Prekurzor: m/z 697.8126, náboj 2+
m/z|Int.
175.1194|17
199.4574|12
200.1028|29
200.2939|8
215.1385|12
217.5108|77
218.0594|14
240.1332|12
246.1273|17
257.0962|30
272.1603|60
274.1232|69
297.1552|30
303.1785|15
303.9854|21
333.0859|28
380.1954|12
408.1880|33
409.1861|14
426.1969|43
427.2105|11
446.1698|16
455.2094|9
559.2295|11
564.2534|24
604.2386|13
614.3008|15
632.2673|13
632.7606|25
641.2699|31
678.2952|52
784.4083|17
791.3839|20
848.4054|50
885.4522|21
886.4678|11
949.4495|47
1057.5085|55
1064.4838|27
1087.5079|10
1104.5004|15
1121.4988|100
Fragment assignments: y1 (175.1194), int(C[+57.0215]G) (218.0594), a2 (246.1273), int(TGL) (272.1603), b2 (274.1232), y2 (303.1785), int(C[+57.0215]GD) (333.0859), b4 (446.1698), y4 (564.2534), b6 (604.2386), y5-CH4SO (614.3008), y11-H2O^2 (632.2673), y11-NH3^2 (632.7606), y11^2 (641.2699), y5 (678.2952), y7-CH4SO (784.4083), y6 (791.3839), y7 (848.4054), y8-CH4SO (885.4522), y8 (949.4495), y10-CH4SO (1057.5085), y9 (1064.4838), y10 (1121.4988)
Putative peptide: LC[+57.0215]GDTGLNNM[+15.9949]QR
Estimated confidence: high, 99%
Competing matches: n/a
Chemical formula: C53H91N19O21S2
Calculated mass: 1393.6078 Da
Intensity explained: 65%
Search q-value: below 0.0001
Protein: Importin 5 (IPO5, A0ABI0P597)
Protein's organism: Bos taurus
Observed mass: 1393.611 Da
Order not shown by the fragments: N9-M10

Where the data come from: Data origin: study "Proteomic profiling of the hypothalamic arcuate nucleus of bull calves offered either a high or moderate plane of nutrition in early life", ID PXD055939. Derived from Bos taurus. Sample conditions: material: hypothalamic arcuate nucleus. Protein digestion was performed with trypsin. Instrument: Q Exactive HF (fragmentation by HCD).